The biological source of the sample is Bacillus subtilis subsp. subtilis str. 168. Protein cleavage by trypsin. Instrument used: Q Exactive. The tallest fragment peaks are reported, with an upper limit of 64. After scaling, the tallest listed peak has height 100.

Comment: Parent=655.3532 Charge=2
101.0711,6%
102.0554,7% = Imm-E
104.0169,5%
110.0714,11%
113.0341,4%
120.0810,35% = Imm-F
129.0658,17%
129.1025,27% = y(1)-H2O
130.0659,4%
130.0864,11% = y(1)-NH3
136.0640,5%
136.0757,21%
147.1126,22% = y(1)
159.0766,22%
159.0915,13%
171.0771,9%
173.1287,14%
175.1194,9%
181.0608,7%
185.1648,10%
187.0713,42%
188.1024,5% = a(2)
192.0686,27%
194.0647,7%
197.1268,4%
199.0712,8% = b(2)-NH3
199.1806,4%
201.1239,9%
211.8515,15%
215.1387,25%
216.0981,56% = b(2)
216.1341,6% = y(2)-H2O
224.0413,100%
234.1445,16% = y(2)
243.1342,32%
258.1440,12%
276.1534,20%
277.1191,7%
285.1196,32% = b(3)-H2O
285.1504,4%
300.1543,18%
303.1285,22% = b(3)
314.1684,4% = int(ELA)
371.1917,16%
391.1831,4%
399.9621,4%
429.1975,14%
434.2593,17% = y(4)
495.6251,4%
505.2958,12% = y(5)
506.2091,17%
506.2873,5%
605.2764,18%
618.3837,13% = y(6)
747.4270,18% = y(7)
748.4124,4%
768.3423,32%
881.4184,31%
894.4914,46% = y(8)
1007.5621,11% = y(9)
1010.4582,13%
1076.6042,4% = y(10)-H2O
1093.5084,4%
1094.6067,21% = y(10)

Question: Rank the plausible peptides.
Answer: TNSLFELASLSK
Confidence: confident, 99%